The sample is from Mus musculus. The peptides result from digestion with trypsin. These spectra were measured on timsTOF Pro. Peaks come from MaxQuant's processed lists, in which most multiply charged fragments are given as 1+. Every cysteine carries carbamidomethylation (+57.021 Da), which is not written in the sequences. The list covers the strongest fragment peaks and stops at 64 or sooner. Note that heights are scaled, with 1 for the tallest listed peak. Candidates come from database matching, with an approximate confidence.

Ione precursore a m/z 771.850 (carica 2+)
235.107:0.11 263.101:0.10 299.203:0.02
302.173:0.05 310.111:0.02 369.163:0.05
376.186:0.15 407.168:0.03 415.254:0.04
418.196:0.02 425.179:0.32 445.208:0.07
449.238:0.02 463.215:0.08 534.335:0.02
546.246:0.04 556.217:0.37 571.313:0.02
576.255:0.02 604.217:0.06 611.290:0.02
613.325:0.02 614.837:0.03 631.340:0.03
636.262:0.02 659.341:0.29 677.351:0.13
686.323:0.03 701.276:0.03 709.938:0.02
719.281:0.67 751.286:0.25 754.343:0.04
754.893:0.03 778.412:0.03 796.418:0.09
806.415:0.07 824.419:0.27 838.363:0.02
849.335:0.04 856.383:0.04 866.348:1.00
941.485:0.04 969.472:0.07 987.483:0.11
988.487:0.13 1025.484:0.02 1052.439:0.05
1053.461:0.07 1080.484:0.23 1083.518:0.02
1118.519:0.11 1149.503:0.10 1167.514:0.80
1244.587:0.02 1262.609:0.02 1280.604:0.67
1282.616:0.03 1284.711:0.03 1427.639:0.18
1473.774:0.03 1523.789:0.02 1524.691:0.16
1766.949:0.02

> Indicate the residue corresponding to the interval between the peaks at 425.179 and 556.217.
The gap equals 131.038 and corresponds to methionine (M), which has a residue mass of 131.040.

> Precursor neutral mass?
That works out to 1541.685 Da: (m/z − 1.00728) × 2.

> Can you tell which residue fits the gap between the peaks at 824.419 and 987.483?
Measured gap 163.064 versus residue mass 163.063: a match to tyrosine (Y).

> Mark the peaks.
y4 (425.18) | y5 (556.22) | y6 (719.28) | y7 (866.35) | y8 (1080.48) | y9 (1167.51) | y10 (1280.60) | b2 (263.10) | b3 (376.19) | b4 (463.22) | b5 (677.35) | b6 (824.42) | b7 (987.48) | b8 (1118.52) | b11 (1427.64) | y4-H2O (407.17) | y6-H2O (701.28) | y9-H2O (1149.50) | b4-H2O (445.21) | b5-H2O (659.34) | b6-H2O (806.42) | b7-H2O (969.47) | a2 (235.11) | internal SK[hydroxyisobutyryl] (302.17) | internal LSK[hydroxyisobutyryl] (415.25) | internal SK[hydroxyisobutyryl]F (449.24) | b7 M+1 (988.49)

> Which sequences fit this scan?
{"DFLSK[hydroxyisobutyryl]FYMGHDP": "high"}

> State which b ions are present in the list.
b2, b3, b4, b5, b6, b7, b8 and b11.

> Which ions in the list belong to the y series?
y4, y5, y6, y7, y8, y9 and y10.

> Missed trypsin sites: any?
No missed cleavages.